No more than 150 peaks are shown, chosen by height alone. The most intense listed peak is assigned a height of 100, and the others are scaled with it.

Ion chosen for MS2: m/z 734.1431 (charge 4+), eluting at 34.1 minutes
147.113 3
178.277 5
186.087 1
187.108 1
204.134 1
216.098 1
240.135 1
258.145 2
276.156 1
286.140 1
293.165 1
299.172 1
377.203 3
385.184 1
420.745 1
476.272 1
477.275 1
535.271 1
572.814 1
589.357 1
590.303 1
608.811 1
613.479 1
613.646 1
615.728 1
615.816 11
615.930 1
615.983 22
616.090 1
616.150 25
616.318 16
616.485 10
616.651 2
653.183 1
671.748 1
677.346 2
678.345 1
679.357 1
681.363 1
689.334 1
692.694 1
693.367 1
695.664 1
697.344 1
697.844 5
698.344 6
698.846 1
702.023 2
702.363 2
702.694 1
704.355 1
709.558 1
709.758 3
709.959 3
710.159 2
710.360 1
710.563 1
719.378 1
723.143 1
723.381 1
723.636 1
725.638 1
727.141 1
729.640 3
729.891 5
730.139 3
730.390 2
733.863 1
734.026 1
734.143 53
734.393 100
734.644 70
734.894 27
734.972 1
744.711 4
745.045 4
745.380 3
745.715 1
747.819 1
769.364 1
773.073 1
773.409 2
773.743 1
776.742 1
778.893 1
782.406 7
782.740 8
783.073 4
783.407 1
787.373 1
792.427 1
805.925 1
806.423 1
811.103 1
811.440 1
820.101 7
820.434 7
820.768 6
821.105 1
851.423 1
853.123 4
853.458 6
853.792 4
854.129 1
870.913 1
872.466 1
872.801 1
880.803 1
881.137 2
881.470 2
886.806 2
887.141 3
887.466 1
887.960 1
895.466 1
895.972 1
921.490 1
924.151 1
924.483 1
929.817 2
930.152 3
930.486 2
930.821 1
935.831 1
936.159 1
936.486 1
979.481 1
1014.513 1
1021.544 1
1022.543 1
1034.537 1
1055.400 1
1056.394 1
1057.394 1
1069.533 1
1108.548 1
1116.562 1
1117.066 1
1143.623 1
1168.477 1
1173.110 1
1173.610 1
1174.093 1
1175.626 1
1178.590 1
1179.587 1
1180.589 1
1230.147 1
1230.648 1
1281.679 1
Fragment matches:
- 147.11: y1 +K
- 276.16: y2 +E
- 377.20: y3 +T
- 476.27: y4 +V
- 589.36: y5 +I
- 1143.62: y10
- 895.47: y15^2+
- 293.17: b5^2+
- 572.81: b10^2+
- 895.97: b15^2+
- 702.02: b18^3+ +PSE
- 1116.56: b19^2+ +Q
- 744.71: b19^3+
- 1173.11: b20^2+ +I
- 782.41: b20^3+
- 820.10: b21^3+ +I
- 853.12: b22^3+ +V
- 886.81: b23^3+ +T
- 929.82: b24^3+ +E
- 258.15: y2-H2O
- 1014.51: b9-NH3
- 805.93: b14-NH3^2+
- 729.64: precursor-H2O^4+
- 729.89: precursor-NH3^4+
- 734.14: precursor^4+
- 477.28: y4 iso1
- 702.36: b18^3+ iso1
- 702.69: b18^3+ iso2
- 730.14: precursor-NH3^4+ iso1
- 730.39: precursor-NH3^4+ iso2
- 734.39: precursor^4+ iso1
- 734.64: precursor^4+ iso2
- 734.89: precursor^4+ iso3
- 745.05: b19^3+ iso1
- 745.38: b19^3+ iso2
- 745.72: b19^3+ iso3
- 782.74: b20^3+ iso1
- 783.07: b20^3+ iso2
- 783.41: b20^3+ iso3
- 806.42: b14-NH3^2+ iso1
- 820.43: b21^3+ iso1
- 820.77: b21^3+ iso2
- 821.11: b21^3+ iso3
- 853.46: b22^3+ iso1
- 853.79: b22^3+ iso2
- 854.13: b22^3+ iso3
- 887.14: b23^3+ iso1
- 930.15: b24^3+ iso1
- 930.49: b24^3+ iso2
- 930.82: b24^3+ iso3
- 1117.07: b19^2+ iso1
- 1173.61: b20^2+ iso1
Candidates, best first:
#1 ASNRRPSVYLPTREYPSEQIIVTEK | good
Precursor error: +0.9 ppm | Backbone bonds with an ion: 10 of 24 | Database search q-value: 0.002 | Precursor neutral mass: 2932.543 Da | Residues the ladder does not order: A1-R5, P6-L10, P11-Y15, P16-E18

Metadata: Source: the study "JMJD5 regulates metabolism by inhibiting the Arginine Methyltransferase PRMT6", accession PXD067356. Species listed for the study: Homo sapiens and Mus musculus. Recorded for this sample: genotype: JMJD5 wild type. The digesting enzyme was trypsin. The instrument in this experiment was Orbitrap Fusion Lumos; ions were fragmented by HCD.